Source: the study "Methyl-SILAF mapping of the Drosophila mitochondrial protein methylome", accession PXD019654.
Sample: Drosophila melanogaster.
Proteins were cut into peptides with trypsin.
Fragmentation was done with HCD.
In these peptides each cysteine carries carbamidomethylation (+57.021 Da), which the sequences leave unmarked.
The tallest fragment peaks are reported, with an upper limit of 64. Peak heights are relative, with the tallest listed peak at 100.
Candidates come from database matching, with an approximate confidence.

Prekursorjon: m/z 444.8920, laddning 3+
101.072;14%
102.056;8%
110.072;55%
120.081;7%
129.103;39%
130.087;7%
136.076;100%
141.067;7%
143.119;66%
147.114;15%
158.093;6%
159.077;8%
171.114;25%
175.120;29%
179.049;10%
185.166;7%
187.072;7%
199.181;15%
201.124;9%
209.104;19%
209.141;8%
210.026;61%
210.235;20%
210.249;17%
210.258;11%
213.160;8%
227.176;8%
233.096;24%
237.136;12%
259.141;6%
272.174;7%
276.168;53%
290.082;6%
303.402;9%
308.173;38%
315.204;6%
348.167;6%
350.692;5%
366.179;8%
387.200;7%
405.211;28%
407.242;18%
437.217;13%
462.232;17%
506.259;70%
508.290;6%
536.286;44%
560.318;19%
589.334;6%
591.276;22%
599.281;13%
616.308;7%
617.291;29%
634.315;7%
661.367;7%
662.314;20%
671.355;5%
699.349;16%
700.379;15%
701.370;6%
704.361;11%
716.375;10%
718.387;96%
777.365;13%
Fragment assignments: y1 175.120 | y2 276.168 | y3 405.211 | y4 506.259 | y5 634.315 | b2 171.114 | b3 308.173 | b4 407.242 | b5 536.286 | b6 699.349 | y1-NH3 158.093 | y2-NH3 259.141 | y3-H2O 387.200 | y5-H2O 616.308 | a2 143.119 | a5 508.290 | a6 671.355 | internal AH 209.104 | internal HV-CO 209.141 | internal HV 237.136 | internal HVE-H2O 348.167 | internal HVE 366.179 | internal AHVE 437.217 | imm(Q) 101.072 | imm(E) 102.056 | imm(H) 110.072 | imm(Y) 136.076
Interpretation: VAHVEYQTETR
Confidence: 0.99
PTMs: none | Chemical formula: C57H89N17O20 | Calculated monoisotopic mass: 1331.6470 Da | Bonds covered: 9 of 10 | Precursor neutral mass: 1331.654 Da | Termini: one end was not made by the enzyme | Residues the ladder does not order: V1-A2